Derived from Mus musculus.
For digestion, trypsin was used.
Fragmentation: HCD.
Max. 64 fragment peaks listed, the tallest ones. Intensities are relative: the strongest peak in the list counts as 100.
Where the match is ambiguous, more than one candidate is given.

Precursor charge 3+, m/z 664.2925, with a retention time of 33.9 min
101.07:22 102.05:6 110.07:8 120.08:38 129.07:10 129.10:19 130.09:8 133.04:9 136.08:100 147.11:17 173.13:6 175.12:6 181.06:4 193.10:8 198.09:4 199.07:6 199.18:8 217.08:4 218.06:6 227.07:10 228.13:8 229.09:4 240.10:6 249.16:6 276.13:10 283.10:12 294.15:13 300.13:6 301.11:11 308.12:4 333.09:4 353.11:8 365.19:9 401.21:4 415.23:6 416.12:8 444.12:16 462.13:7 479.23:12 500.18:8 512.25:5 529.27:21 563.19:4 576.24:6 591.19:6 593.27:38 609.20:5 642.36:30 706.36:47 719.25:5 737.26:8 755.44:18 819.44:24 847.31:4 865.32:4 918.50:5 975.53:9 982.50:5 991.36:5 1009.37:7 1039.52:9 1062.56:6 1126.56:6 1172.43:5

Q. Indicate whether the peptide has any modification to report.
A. Yes, modified as follows: deamidation on N2, carbamidomethylation on C4 and oxidation on M16.

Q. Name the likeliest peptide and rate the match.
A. EN[Deamidated]GC[Carbamidomethyl]FQQSGYLLNNAM[Oxidation]K
Posterior probability: 95%
Next best: none

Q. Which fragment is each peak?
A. 101.07 Imm-Q; 102.05 a1; 120.08 Imm-F; 129.10 y1-H2O; 130.09 y1-NH3; 133.04 Imm-C(cam); 136.08 Imm-Y; 147.11 y1; 217.08 a2; 218.06 internal-GC[Carbamidomethyl]; 227.07 b2-H2O; 228.13 internal-LN; 229.09 internal-NN; 276.13 internal-FQ; 294.15 y2; 300.13 internal-NNA; 308.12 internal-SGY; 333.09 internal-N[Deamidated]GC[Carbamidomethyl]; 365.19 y3; 415.23 y4-CH4SO; 444.12 b4-H2O; 462.13 b4; 479.23 y4; 529.27 y5-CH4SO; 576.24 y5-NH3; 591.19 b5-H2O; 593.27 y5; 609.20 b5; 642.36 y6-CH4SO; 706.36 y6; 719.25 b6-H2O; 737.26 b6; 755.44 y7-CH4SO; 819.44 y7; 847.31 b7-H2O; 865.32 b7; 918.50 y8-CH4SO; 975.53 y9-CH4SO; 982.50 y8; 991.36 b9-H2O; 1009.37 b9; 1039.52 y9; 1062.56 y10-CH4SO; 1126.56 y10; 1172.43 b10

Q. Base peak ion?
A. The ion observed at m/z 136.08 is Imm-Y. It represents the immonium ion of tyrosine.